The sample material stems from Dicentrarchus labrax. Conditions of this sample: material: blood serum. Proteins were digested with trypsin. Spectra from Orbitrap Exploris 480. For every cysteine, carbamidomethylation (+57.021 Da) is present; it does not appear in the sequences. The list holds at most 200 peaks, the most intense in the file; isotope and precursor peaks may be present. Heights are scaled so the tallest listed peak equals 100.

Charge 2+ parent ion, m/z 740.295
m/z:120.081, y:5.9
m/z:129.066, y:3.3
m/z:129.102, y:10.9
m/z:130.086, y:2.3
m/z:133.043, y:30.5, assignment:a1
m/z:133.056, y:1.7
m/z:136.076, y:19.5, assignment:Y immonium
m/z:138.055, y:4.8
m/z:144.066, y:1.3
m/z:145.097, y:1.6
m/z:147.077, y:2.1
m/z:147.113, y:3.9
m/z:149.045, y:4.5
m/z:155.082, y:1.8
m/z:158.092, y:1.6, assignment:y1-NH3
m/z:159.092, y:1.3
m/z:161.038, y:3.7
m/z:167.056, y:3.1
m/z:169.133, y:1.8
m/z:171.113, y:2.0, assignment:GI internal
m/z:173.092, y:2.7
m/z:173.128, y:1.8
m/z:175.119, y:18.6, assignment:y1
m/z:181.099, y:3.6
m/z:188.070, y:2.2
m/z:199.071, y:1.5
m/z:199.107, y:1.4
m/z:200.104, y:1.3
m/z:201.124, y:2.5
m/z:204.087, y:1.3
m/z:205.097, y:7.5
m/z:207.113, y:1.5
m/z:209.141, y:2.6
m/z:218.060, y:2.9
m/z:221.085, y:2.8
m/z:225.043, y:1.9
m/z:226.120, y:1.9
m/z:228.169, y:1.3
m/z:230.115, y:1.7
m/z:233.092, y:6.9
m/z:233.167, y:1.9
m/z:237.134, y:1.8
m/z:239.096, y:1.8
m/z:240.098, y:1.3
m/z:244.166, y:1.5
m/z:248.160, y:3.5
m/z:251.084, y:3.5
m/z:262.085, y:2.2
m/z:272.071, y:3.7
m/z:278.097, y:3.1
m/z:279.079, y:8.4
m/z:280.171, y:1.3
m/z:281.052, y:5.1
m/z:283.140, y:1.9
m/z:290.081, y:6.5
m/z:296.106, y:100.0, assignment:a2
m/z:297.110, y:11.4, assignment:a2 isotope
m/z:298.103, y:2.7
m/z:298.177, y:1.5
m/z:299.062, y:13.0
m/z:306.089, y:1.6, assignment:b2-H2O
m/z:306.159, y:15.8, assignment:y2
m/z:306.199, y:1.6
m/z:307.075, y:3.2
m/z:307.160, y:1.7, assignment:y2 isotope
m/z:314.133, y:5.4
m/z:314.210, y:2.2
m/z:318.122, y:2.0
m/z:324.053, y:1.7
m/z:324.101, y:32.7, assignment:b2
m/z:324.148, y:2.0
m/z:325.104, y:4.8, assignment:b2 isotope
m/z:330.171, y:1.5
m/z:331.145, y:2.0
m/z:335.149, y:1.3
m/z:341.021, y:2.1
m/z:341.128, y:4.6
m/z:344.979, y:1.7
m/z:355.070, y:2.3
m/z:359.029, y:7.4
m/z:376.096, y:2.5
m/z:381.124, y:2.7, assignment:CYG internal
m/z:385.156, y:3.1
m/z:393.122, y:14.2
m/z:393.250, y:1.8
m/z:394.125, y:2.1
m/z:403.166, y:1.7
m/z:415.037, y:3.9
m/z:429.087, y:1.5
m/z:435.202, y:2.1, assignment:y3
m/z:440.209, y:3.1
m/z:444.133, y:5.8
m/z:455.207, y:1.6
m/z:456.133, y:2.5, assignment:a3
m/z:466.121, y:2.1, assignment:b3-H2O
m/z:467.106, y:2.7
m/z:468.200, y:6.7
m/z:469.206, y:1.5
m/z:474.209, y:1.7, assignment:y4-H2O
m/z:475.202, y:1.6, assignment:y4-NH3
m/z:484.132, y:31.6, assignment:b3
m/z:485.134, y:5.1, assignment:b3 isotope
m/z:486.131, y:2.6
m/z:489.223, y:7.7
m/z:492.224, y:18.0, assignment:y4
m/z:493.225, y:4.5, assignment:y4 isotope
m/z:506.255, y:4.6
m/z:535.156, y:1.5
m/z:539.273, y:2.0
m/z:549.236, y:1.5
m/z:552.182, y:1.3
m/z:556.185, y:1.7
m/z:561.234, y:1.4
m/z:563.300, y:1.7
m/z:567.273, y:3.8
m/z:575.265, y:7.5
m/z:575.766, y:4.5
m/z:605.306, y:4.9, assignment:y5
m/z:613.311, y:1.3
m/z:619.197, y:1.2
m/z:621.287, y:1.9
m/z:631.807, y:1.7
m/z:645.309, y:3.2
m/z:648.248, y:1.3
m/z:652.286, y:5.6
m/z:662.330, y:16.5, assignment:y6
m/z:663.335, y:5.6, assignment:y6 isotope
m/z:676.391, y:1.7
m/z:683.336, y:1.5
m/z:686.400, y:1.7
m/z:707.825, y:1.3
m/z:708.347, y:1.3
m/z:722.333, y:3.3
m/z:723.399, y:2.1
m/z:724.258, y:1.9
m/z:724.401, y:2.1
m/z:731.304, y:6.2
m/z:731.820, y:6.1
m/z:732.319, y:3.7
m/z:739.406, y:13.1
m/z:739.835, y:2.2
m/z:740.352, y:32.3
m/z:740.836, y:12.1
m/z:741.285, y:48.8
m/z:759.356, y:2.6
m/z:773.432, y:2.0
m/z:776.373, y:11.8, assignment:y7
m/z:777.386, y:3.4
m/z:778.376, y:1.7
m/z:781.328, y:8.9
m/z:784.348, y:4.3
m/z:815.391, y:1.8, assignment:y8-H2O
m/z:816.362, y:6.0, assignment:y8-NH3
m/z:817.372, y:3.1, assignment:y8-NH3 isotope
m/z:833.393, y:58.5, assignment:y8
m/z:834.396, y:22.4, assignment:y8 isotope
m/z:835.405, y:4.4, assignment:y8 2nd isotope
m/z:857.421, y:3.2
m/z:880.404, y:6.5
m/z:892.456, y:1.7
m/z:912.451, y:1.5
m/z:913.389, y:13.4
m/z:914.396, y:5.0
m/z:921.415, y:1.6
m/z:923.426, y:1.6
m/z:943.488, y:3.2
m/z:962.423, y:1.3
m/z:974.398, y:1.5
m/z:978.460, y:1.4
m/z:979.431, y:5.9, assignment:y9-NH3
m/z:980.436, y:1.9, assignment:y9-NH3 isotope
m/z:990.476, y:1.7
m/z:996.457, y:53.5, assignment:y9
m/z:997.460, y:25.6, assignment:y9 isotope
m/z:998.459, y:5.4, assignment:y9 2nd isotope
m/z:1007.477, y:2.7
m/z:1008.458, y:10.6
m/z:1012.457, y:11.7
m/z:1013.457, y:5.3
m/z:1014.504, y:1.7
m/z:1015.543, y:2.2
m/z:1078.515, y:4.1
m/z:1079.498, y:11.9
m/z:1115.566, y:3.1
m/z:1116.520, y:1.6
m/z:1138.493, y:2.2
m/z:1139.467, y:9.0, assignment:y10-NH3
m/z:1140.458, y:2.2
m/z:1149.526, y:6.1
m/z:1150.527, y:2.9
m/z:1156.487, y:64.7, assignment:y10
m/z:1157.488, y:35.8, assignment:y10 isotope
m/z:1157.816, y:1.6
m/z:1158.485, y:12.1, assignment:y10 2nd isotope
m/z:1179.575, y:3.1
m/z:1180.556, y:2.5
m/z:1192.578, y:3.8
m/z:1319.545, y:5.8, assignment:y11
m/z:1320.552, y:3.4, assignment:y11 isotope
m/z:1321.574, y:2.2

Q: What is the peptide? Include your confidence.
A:
1. CYCYGNGIGEMR: confident, 99%

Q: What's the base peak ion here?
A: m/z 296.106 is labelled a2, which refers to the first 2 residues (CY), charge 1+, minus CO.

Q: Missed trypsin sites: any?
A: There are none.

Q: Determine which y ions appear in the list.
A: y1, y2, y3, y4, y5, y6, y7, y8, y9, y10 and y11.